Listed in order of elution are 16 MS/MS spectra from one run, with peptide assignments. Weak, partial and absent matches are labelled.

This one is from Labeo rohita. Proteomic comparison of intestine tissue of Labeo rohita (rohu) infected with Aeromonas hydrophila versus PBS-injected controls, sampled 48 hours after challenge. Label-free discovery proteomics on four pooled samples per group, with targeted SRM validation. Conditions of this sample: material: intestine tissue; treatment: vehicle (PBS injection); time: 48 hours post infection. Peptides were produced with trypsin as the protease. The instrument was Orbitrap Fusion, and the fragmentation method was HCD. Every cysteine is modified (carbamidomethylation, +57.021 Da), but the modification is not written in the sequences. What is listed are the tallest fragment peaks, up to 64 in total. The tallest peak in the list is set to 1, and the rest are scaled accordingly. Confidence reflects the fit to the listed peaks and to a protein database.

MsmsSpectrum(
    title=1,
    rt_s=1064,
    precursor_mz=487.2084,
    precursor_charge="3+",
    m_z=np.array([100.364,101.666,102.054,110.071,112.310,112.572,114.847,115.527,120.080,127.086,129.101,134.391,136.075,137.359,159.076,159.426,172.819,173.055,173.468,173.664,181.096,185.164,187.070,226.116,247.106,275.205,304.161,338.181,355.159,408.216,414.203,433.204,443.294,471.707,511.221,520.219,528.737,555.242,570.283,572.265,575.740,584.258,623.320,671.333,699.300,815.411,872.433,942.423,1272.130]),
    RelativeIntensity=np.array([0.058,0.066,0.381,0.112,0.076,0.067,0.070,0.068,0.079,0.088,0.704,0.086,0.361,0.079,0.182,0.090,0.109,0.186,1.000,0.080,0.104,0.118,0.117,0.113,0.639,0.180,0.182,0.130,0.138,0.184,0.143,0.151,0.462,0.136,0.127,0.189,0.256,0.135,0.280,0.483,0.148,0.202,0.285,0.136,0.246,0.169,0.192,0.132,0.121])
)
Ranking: {"(pyro)-QYENDKEHEER": "85%", "something unlisted": "15%"}
Theoretical neutral mass: 1458.6012 Da; Precursor error: +1.5 ppm; Explained intensity: 28%; Protein match: Digestive cysteine ase 2-like protein (ROHU_020728, A0A498MW15); Residues whose order the peaks leave open: Q1-E3, E7-H8, E10-R11
Fragment ions:
y2: 304.16
y3: 433.20
y5: 699.30
y6++: 414.20
y7: 942.42
y8++: 528.74
y9-H2O++: 584.26
a2: 247.11
E immonium: 102.05
H immonium: 110.07
Y immonium: 136.08

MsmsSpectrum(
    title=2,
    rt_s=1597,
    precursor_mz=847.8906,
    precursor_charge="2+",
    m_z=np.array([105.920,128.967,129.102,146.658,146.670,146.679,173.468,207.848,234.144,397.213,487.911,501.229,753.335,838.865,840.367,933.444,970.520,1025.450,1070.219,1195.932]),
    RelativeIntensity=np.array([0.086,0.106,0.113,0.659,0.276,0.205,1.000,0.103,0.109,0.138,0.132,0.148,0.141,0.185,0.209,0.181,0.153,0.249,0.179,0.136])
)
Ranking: no reliable match

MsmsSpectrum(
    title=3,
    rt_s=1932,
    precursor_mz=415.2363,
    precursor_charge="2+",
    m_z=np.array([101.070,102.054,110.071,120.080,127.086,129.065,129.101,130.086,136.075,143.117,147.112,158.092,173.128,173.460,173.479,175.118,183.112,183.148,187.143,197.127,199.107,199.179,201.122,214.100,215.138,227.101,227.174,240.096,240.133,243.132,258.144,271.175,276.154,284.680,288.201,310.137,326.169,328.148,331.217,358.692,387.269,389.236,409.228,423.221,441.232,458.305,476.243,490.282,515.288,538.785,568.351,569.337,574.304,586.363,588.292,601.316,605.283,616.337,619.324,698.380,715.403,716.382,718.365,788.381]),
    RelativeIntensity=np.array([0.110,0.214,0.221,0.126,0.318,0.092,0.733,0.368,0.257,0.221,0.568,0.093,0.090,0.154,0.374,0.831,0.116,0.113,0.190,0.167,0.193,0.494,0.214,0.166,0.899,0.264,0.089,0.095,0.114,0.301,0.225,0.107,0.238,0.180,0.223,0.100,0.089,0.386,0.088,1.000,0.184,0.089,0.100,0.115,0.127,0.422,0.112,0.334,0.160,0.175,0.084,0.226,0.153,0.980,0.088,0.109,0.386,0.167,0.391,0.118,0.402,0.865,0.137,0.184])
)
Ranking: {"LPETIEK": "98%"}
Theoretical neutral mass: 828.4593 Da; Precursor error: -1.5 ppm; Explained intensity: 35%; Protein match: Flotillin (ROHU_008817, A0A498M5I5); Residues whose order the peaks leave open: none
Fragment ions:
y1: 147.11
y2: 276.15
y3: 389.24
y4: 490.28
y5: 619.32
y6: 716.38
y6++: 358.69
b4: 441.23
y1-H2O: 129.10
y1-NH3: 130.09
y2-H2O: 258.14
y5-H2O: 601.32
b4-H2O: 423.22
a2: 183.15
internal PET-H2O: 310.14
internal PET: 328.15
E immonium: 102.05

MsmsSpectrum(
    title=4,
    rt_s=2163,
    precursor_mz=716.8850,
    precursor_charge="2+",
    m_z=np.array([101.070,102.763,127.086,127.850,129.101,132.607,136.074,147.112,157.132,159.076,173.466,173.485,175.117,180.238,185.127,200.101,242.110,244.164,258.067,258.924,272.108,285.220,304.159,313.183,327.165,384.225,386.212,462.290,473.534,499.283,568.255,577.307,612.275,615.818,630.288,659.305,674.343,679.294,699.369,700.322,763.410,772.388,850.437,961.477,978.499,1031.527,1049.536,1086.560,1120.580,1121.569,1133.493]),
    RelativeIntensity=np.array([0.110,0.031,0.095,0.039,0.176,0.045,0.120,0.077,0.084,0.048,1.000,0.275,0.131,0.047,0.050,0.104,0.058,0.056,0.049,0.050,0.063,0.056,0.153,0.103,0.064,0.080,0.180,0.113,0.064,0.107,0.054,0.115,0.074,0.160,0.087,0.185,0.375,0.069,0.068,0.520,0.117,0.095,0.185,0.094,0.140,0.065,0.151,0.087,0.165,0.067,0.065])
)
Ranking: unassigned

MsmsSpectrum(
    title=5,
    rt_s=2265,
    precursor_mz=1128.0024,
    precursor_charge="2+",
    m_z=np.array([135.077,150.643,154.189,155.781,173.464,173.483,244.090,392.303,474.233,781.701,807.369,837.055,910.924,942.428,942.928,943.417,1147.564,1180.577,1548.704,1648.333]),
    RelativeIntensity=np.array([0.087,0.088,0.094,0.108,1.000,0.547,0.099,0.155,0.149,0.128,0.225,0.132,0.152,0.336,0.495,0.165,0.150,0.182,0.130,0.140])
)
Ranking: unidentified

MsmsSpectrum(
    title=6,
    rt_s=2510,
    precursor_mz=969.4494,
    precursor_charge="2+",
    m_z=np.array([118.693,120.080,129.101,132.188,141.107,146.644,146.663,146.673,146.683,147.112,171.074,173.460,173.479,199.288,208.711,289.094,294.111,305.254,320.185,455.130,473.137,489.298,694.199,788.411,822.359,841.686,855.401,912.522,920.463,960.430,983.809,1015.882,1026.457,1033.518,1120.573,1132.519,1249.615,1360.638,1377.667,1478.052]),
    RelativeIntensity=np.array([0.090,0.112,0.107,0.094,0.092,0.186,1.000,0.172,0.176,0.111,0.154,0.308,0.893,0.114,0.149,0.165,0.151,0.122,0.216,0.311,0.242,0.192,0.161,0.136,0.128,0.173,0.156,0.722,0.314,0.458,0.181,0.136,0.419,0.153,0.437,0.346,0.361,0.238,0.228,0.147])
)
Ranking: {"QCNSAQESLDSTQTQLK": "90%"}
Theoretical neutral mass: 1936.8796 Da; Precursor error: +2.4 ppm; Explained intensity: 30%; Protein match: Desmoplakin-like protein (ROHU_019286, A0A498M167); Residues whose order the peaks leave open: Q1-C2, N3-A5, S8-L9, D10-Q13, T14-L16
Fragment ions:
y1: 147.11
y4: 489.30
y8: 920.46
y10: 1120.57
y11: 1249.62
y12: 1377.67
b2: 289.09
y1-H2O: 129.10
y7-NH3: 788.41
y12-NH3: 1360.64
b4-NH3: 473.14
prec-H2O++: 960.43

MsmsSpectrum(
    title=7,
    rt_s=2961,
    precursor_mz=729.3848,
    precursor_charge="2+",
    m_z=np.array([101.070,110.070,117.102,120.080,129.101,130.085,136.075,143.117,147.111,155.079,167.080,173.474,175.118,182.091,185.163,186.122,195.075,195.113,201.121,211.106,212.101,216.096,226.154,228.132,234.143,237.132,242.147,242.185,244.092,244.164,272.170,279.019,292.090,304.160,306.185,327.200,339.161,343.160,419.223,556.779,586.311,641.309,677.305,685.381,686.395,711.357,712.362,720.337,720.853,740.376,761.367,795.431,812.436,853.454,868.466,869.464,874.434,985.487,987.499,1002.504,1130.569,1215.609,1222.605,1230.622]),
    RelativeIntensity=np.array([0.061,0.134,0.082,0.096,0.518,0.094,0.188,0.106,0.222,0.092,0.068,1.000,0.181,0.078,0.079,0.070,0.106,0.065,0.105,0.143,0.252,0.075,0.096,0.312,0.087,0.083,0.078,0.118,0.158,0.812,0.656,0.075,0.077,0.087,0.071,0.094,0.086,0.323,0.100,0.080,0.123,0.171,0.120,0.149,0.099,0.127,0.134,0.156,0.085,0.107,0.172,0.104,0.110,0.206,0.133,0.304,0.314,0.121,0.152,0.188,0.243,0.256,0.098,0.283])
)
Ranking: {"VQDLQLDVQSNAK": "90%"}
Theoretical neutral mass: 1456.7522 Da; Precursor error: +2.0 ppm; Explained intensity: 25%; Residues whose order the peaks leave open: V1-Q2, Q5-L6, D7-Q9, S10-A12
Fragment ions:
y1: 147.11
y4: 419.22
y7: 761.37
y9: 1002.50
y11: 1230.62
b2: 228.13
b3: 343.16
y1-H2O: 129.10
y1-NH3: 130.09
y2-NH3: 201.12
y9-NH3: 985.49
b2-NH3: 211.11
b11-H2O: 1222.61
prec-NH3++: 720.85
Q immonium: 101.07

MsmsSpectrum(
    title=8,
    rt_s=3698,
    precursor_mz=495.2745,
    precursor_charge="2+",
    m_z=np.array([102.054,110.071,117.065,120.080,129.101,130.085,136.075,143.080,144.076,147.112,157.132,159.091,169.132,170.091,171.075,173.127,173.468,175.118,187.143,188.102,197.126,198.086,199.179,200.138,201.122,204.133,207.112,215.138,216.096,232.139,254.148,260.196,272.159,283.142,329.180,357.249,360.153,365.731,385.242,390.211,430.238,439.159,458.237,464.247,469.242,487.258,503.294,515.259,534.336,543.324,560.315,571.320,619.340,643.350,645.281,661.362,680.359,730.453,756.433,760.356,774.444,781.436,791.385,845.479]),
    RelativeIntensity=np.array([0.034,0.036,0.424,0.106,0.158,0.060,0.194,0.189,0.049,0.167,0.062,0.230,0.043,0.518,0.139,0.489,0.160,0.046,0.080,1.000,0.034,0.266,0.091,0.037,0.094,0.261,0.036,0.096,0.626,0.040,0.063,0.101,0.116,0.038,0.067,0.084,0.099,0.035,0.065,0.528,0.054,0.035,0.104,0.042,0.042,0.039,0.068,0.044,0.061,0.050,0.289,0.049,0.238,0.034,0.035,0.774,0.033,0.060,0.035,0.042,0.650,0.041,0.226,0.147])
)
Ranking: {"QSITGKEAR": "50%", "something unlisted": "50%"}
Fragment ions:
y1: 175.12
y4: 503.29
y5: 560.32
y6: 661.36
y7: 774.44
b2: 216.10
b3: 329.18
b4: 430.24
b5: 487.26
y6-H2O: 643.35
y7-H2O: 756.43
b2-H2O: 198.09
b5-H2O: 469.24
a2: 188.10
internal ITG-H2O: 254.15
internal ITG: 272.16
E immonium: 102.05

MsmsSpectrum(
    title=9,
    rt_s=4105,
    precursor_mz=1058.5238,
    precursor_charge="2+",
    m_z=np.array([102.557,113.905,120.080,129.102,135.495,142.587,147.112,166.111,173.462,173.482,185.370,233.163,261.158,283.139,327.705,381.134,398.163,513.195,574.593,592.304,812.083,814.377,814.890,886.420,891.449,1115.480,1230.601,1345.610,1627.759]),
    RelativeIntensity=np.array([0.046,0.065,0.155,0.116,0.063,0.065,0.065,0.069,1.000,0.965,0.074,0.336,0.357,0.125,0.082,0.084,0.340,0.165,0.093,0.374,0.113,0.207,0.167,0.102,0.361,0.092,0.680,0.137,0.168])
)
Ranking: {"FLLDPNADPNQPTTPQGYK": "90%"}
Theoretical neutral mass: 2115.0273 Da; Precursor error: +2.7 ppm; Explained intensity: 51%; Residues whose order the peaks leave open: F1-L2, L3-D4, P5-D8, P9-Q11, P12-T14, P15-Y18
Fragment ions:
y1: 147.11
y5: 592.30
y8: 891.45
y11: 1230.60
y15: 1627.76
y15++: 814.38
b2: 261.16
b8: 886.42
y1-H2O: 129.10
a2: 233.16
internal PNA: 283.14
internal DPNA: 398.16
F immonium: 120.08

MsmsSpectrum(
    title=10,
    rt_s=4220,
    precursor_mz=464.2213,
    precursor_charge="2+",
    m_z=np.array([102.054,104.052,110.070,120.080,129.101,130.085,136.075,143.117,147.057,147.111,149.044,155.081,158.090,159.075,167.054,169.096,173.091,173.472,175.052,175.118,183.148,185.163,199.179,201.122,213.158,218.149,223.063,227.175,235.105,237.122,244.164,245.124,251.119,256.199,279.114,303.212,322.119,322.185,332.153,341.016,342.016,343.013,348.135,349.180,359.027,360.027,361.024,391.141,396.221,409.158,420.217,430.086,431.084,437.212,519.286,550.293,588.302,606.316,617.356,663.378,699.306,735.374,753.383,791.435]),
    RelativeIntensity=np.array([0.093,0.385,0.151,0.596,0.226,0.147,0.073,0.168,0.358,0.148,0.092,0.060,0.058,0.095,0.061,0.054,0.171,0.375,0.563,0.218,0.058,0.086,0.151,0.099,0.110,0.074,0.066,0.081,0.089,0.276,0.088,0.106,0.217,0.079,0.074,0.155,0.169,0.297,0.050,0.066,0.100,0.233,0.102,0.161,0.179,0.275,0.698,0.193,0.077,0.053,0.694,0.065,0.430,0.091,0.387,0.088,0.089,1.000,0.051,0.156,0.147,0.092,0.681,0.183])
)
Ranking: {"TFCVSASR": "35%", "something unlisted": "65%"}
Fragment ions:
y1: 175.12
y4: 420.22
y5: 519.29
b3: 409.16
y1-NH3: 158.09
y2-NH3: 245.12
b3-H2O: 391.14
F immonium: 120.08

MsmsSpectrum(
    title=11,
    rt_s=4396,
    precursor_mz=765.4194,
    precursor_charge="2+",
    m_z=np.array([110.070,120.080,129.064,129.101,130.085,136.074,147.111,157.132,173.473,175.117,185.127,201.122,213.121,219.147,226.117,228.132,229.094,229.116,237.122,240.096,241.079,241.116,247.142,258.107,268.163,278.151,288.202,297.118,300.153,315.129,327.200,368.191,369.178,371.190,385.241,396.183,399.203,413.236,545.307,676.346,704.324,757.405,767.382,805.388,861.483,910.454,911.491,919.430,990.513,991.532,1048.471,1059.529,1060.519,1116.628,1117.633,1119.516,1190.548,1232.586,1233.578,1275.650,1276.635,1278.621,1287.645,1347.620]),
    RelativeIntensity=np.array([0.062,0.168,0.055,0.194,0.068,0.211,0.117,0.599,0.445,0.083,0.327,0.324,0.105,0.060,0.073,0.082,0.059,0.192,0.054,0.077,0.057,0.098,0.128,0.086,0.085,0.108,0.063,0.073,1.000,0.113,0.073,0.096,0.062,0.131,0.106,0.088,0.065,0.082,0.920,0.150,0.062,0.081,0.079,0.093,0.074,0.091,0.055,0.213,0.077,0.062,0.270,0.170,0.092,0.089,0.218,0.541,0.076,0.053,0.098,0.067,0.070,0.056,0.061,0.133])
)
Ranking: {"QEGVPQFVVVVSGGK": "25%", "something unlisted": "75%"}
Fragment ions:
y1: 147.11
y11: 1116.63
b2: 258.11
b3: 315.13
y1-H2O: 129.10
y1-NH3: 130.09
b2-H2O: 240.10
b2-NH3: 241.08
b3-H2O: 297.12
b4-H2O: 396.18
F immonium: 120.08

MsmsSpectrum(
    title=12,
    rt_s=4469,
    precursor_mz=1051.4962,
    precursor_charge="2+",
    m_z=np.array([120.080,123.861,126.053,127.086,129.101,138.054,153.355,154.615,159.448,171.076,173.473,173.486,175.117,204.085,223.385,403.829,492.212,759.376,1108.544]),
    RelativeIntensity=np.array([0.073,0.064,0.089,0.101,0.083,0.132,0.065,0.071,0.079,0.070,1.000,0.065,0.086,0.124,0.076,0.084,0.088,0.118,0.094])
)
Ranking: not identified

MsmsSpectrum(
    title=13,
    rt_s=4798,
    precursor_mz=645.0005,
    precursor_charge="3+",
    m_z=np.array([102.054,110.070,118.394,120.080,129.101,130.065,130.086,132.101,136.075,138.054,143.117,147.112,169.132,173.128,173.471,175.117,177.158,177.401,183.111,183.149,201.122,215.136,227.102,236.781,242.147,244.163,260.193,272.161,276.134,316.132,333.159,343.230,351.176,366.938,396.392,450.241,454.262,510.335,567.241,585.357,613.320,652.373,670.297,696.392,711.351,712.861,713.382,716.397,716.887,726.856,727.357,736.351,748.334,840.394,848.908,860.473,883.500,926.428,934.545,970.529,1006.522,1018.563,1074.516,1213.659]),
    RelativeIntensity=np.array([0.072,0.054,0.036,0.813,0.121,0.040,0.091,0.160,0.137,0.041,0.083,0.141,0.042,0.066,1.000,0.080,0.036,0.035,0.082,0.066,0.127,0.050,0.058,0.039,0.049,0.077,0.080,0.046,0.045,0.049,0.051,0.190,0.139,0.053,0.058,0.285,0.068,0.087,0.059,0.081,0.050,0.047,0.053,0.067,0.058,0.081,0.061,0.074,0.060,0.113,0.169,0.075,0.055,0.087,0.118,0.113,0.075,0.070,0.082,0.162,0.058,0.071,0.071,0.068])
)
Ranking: {"NVHVPYSEFFQLEPVK": "90%"}
Theoretical neutral mass: 1931.9781 Da; Precursor error: +0.8 ppm; Explained intensity: 37%; Residues whose order the peaks leave open: N1-H3, P5-E8, F10-Q11, L12-E13, P14-V15
Fragment ions:
y1: 147.11
y3: 343.23
y5: 585.36
y7: 860.47
b3: 351.18
b4: 450.24
b8: 926.43
y1-H2O: 129.10
y1-NH3: 130.09
y4-H2O: 454.26
y6-NH3: 696.39
b3-H2O: 333.16
E immonium: 102.05
H immonium: 110.07
F immonium: 120.08
Y immonium: 136.08

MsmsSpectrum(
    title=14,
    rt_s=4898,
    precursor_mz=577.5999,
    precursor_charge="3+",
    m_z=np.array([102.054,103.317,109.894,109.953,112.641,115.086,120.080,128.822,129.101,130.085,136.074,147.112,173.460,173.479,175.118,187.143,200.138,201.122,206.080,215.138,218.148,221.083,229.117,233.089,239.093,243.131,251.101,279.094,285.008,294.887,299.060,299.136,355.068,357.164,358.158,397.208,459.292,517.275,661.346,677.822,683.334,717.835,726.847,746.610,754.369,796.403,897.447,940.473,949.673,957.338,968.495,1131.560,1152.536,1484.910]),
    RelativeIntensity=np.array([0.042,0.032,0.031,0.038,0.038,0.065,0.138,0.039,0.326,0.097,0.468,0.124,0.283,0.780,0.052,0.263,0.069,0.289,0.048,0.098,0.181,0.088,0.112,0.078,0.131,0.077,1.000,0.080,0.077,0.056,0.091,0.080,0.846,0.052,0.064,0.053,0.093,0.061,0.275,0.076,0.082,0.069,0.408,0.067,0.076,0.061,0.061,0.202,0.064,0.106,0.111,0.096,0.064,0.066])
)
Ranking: none found

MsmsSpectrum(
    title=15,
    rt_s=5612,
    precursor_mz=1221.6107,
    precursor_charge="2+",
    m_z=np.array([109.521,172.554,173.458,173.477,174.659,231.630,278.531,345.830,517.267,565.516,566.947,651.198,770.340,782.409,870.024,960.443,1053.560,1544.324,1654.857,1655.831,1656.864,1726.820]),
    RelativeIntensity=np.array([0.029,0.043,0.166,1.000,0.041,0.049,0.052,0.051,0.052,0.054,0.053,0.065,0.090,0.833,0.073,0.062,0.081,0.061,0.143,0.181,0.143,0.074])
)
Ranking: {"GTYTFFAPTNAAFSAIPPADLNR": "60%", "something unlisted": "40%"}
Fragment ions:
y4: 517.27
y7: 782.41
y10: 1053.56
y16: 1654.86
b7-H2O: 770.34

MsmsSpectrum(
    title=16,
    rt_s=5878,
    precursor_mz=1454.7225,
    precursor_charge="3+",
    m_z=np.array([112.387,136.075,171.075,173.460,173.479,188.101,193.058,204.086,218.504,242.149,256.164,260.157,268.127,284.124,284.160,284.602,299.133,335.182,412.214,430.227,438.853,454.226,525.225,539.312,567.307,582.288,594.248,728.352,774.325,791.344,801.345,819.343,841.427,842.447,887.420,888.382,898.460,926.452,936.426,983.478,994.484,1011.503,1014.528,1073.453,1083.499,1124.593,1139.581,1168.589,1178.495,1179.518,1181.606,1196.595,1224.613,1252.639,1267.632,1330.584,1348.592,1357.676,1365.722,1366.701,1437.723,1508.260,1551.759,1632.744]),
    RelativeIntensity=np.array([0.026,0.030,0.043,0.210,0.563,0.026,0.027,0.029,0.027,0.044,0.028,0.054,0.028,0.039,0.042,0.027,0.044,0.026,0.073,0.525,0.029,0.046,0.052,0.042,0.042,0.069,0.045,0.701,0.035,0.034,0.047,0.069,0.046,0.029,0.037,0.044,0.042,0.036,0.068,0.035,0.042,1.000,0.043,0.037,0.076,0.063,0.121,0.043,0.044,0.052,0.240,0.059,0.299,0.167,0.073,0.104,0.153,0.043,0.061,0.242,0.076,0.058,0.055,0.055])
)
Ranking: no reliable match